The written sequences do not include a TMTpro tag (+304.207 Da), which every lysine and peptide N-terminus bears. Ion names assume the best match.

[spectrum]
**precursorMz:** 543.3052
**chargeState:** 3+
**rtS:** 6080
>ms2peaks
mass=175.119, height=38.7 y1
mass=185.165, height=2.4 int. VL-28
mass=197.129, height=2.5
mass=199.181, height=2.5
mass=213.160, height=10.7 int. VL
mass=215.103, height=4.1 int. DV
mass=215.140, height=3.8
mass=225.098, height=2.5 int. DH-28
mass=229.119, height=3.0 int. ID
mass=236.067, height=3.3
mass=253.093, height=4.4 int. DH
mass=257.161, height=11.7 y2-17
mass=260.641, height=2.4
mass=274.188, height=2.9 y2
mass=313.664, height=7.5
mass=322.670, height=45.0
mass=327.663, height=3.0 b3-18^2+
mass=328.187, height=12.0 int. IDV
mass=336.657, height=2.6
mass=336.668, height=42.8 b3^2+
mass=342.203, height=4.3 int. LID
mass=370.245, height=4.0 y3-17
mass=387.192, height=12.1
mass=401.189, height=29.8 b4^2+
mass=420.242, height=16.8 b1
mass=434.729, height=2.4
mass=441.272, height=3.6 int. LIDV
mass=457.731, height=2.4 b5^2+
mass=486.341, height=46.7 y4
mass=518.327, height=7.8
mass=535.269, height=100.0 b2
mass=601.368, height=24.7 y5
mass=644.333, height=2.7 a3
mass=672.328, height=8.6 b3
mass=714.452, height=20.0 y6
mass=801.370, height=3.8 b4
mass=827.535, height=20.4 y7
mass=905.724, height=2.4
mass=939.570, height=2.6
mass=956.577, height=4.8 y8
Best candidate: DDHELIDVLVR
Est. probability: 99%
Alternatives: none close
Modified residues: only the fixed ones
Molecular formula: C65[13C]7H119N17[15N]2O23
Error: +2.2 ppm
Bonds covered: 9 of 10
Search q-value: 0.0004
From protein: SKI3 subunit of superkiller complex (Skic3, D3ZL50)
Position in protein: 1533-1543

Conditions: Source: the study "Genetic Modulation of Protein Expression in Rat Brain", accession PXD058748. The biological source of the sample is Rattus norvegicus. The sample: material: whole brain. Proteolysis: trypsin. Instrument used: Orbitrap Fusion. Fragmentation used: HCD.